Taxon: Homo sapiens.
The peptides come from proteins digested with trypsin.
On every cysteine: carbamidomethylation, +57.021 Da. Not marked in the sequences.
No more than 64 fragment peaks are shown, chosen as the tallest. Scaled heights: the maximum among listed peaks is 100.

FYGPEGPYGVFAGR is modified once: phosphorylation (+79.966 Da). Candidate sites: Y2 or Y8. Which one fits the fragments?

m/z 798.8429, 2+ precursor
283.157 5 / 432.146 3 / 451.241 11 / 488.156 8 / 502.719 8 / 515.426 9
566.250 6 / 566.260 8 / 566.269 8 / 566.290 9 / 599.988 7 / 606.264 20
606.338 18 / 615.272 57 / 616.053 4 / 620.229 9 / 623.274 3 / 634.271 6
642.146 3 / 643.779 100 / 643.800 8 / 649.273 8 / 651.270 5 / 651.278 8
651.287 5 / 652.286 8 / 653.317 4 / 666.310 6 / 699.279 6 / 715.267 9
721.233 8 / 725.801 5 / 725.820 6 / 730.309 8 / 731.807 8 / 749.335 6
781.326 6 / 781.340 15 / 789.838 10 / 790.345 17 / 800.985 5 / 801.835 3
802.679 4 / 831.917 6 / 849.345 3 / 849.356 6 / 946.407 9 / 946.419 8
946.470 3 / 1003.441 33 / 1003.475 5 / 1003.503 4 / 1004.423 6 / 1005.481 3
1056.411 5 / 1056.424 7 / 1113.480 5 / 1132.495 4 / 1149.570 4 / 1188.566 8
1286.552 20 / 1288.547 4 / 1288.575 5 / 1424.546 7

Site: Y8. Peptide: FYGPEGPY[+79.9663]GVFAGR. Localization to Y8 is in line with y11++ at 615.272, y12++ at 643.779 and y9 at 1003.441; localization to Y2 is not.

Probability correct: 90%
Fragment annotation:
y6	606.338
y7	849.356
y8	946.419
y9	1003.441
y10	1132.495
y11++	615.272
y12	1286.552
y12++	643.779
b6	651.278
y11-H2O++	606.264
b7-H2O	730.309
p-H2O++	789.838
p-NH3++	790.345